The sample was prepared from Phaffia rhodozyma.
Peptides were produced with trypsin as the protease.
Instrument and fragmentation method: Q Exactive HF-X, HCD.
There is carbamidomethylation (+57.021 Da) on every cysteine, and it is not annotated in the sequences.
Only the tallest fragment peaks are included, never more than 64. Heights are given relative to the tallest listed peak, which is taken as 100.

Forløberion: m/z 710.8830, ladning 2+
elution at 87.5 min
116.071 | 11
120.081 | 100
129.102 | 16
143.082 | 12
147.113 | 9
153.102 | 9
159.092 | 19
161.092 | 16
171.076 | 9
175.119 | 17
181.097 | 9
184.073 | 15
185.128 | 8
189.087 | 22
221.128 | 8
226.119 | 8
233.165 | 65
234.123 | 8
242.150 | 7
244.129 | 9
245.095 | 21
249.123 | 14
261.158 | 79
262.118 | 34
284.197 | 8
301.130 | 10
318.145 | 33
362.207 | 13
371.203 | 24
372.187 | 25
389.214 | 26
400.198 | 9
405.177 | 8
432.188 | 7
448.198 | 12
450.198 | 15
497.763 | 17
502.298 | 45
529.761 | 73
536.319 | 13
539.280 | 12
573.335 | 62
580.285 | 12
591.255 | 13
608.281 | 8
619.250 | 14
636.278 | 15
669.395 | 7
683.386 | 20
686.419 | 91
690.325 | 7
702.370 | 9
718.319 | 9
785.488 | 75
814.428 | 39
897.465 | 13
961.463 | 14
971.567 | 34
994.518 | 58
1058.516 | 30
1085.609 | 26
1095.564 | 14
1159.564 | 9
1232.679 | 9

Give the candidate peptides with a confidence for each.
STFNWVLALQNK - 0.99

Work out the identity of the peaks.
120.081 immonium F | 129.102 y1-H2O+ | 147.113 y1+ | 159.092 immonium W | 161.092 a2+ | 171.076 b2-H2O+ | 185.128 int. LA | 189.087 b2+ | 221.128 int. TF-CO | 234.123 int. FN-CO | 242.150 int. LQ | 244.129 y2-NH3+ | 249.123 int. TF | 261.158 y2+ | 262.118 int. FN | 284.197 int. VLA | 301.130 int. NW | 318.145 b3-H2O+ | 371.203 y3-H2O+ | 372.187 y3-NH3+ | 389.214 y3+ | 400.198 int. NWV | 432.188 b4-H2O+ | 448.198 int. FNW | 450.198 b4+ | 502.298 y4+ | 573.335 y5+ | 608.281 a5+ | 619.250 b5-NH3+ | 636.278 b5+ | 669.395 y6-NH3+ | 686.419 y6+ | 702.370 prec-NH3++ | 718.319 b6-NH3+ | 785.488 y7+ | 971.567 y8+ | 1085.609 y9+ | 1232.679 y10+

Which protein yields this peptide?
Neugrin-related (A0A0F7SRH0), residues 451 to 462.